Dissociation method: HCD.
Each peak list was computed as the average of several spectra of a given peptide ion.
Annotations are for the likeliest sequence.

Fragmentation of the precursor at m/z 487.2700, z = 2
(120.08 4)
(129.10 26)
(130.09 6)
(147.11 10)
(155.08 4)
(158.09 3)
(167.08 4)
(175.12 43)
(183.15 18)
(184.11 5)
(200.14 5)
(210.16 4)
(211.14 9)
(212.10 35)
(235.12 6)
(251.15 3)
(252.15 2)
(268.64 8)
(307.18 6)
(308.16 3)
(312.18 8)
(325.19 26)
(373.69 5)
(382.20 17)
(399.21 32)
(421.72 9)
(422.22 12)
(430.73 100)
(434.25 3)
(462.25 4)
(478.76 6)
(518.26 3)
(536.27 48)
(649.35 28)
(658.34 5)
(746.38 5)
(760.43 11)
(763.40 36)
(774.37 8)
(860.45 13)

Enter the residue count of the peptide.
Residue count: 8.

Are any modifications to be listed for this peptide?
The answer is no.

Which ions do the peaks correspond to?
y1 = 175.12, y2 = 312.18, y3 = 399.21, y4 = 536.27, y4²⁺ = 268.64, y5 = 649.35, y6 = 763.40, y6²⁺ = 382.20, y7 = 860.45, y7²⁺ = 430.73, b2 = 211.14, b3 = 325.19, y1-NH3 = 158.09, y4-H2O = 518.26, y6-NH3 = 746.38, y6-NH3²⁺ = 373.69, y7-H2O²⁺ = 421.72, y7-NH3²⁺ = 422.22, b3-H2O = 307.18, b3-NH3 = 308.16, a2 = 183.15, prec-NH3²⁺ = 478.76, internal PN-CO = 184.11, internal PN = 212.10, internal LH = 251.15, internal PNLH = 462.25

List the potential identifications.
LPNLHSHR
Match probability: 0.99
Alternatives: none

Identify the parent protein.
Large ribosomal subunit protein bL28 (rpmB, P0A7M2), residues 30 to 37.

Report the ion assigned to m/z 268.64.
It is y4²⁺ at m/z 268.64: the last 4 residues (HSHR), charge 2+.